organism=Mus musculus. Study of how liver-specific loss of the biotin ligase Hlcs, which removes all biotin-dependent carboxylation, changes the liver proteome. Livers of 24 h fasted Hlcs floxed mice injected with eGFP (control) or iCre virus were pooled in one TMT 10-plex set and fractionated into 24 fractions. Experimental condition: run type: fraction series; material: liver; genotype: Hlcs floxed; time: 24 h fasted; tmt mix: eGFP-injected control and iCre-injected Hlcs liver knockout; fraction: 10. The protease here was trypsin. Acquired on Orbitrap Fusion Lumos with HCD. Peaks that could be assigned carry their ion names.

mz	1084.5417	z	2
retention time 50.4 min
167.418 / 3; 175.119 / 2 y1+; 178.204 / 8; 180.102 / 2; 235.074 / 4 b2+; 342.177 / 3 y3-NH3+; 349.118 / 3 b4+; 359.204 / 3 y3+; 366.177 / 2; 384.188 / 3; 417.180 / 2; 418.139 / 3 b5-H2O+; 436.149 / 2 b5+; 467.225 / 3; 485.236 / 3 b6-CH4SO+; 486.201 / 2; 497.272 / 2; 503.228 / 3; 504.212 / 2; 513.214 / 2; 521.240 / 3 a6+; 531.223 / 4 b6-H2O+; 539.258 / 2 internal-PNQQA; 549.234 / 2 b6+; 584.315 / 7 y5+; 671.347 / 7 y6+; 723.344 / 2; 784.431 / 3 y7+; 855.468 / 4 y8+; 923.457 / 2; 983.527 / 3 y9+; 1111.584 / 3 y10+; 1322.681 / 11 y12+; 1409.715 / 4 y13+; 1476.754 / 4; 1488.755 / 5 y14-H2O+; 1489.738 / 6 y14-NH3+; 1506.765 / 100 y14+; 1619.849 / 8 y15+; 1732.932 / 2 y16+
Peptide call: M[Oxidation]SGGSLIPSPNQQALSPQPSR (confident, 99%)
Modifications: oxidation on M1 | Monoisotopic mass: 2167.0692 Da | Precursor error: -0.1 ppm | Backbone bonds with an ion: 15 of 20 | Source protein: Mitochondrial antiviral-signaling protein (Mavs, Q8VCF0) | Location: 171-191 | Measured neutral mass: 2167.069 Da